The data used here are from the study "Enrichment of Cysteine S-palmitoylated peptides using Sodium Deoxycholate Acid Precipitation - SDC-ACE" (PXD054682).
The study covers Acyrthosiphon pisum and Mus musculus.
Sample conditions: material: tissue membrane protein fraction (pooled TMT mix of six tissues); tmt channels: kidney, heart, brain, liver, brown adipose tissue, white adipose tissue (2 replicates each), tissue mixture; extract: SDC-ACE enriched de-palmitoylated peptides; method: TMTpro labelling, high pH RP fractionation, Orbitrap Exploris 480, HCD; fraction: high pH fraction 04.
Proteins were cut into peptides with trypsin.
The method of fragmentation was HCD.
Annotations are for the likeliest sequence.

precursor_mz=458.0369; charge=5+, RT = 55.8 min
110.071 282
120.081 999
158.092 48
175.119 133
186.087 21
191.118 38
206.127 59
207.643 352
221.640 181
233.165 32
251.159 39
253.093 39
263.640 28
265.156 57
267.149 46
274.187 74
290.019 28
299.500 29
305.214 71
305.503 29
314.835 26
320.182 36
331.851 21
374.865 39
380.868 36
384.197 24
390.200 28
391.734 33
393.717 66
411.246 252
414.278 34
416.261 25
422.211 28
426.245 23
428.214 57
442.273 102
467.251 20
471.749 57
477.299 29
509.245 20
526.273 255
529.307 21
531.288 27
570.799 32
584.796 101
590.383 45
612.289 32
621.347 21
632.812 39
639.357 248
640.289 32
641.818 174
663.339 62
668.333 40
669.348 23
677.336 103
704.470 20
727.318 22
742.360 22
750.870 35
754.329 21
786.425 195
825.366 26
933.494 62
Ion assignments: y1 +R (175.119) | y2 +V (274.187) | y3 +H (411.246) | y3^2 (206.127) | y4 +D (526.273) | y4^2 (263.640) | y5 +L (639.357) | y5^2 (320.182) | y6 +F (786.425) | y6^2 (393.717) | y7 +F (933.494) | y7^2 (467.251) | b1 +(+304.21)-H (442.273) | b1^2 (221.640) | b2 +S (529.307) | b2^2 (265.156) | b4^2 +PR (391.734) | b5^2 +C(+57.02) (471.749) | b5^3 (314.835) | b7^2 +PE (584.796) | b7^3 (390.200) | b8^2 +N (641.818) | b8^3 (428.214) | b9^2 +A (677.336) | b10^2 +F (750.870) | y1-NH3 (158.092) | y4-NH3 (509.245) | y5-H2O (621.347) | b8-H2O^2 (632.812) | b9-H2O^2 (668.333) | b10-NH3^2 (742.360) | a1 (414.278) | NA internal (186.087) | DH internal (253.093) | PRC(+57.02)PE internal (640.289) | PRC(+57.02)PEN internal (754.329) | Imm-H (110.071) | Imm-F (120.081) | whole tag (305.214)
Top candidate: (+304.21)-HSPRC(+57.02)PENAFFLDHVR (prob. 0.99)
Chemical formula: C95[13C]7H153N29[15N]2O27S; Monoisotopic mass: 2285.1448 Da; Mass error: +1.4 ppm; Explained intensity: 79%; Bonds covered: 13 of 15; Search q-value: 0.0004; Neutral mass: 2285.148 Da; Order not fixed by the main ion series: P3-R4, P6-E7